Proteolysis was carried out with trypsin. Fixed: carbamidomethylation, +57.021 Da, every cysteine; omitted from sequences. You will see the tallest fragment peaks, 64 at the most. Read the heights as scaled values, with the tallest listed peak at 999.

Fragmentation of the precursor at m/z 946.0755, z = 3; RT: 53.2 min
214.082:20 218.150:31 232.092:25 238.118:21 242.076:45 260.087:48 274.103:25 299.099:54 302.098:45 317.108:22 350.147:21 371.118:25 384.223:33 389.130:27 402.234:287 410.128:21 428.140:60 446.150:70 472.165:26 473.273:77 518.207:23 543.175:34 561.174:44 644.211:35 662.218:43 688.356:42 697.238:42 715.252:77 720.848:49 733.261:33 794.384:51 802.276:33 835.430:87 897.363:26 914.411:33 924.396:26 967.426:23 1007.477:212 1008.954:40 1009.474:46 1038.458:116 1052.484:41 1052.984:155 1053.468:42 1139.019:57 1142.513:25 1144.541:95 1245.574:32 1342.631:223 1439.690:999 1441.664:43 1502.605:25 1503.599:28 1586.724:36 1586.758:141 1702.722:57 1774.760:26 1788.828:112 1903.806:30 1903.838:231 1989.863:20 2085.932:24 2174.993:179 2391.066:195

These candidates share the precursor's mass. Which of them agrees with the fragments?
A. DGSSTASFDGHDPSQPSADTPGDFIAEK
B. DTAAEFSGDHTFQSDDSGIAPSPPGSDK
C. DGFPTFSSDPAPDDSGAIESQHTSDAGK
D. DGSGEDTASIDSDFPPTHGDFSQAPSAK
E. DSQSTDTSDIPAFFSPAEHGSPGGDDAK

D, namely DGSGEDTASIDSDFPPTHGDFSQAPSAK.

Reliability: firm
Assignments:
m/z 218.150: y(2)
m/z 232.092: a(3)
m/z 242.076: b(3)-H2O
m/z 260.087: b(3)
m/z 274.103: internal SGE
m/z 299.099: b(4)-H2O
m/z 302.098: internal GED
m/z 317.108: b(4)
m/z 384.223: y(4)-H2O
m/z 389.130: internal SGED
m/z 402.234: y(4)
m/z 428.140: b(5)-H2O
m/z 446.150: b(5)
m/z 473.273: y(5)
m/z 561.174: b(6)
m/z 644.211: b(7)-H2O
m/z 662.218: b(7)
m/z 688.356: y(7)
m/z 715.252: b(8)-H2O
m/z 733.261: b(8)
m/z 802.276: b(9)-H2O
m/z 835.430: y(8)
m/z 1007.477: y(10)
m/z 1052.484: y(20)++
m/z 1144.541: y(11)
m/z 1245.574: y(12)
m/z 1342.631: y(13)
m/z 1439.690: y(14)
m/z 1586.758: y(15)
m/z 1788.828: y(17)
m/z 1903.838: y(18)
m/z 2085.932: y(20)-H2O
m/z 2174.993: y(21)
m/z 2391.066: y(23)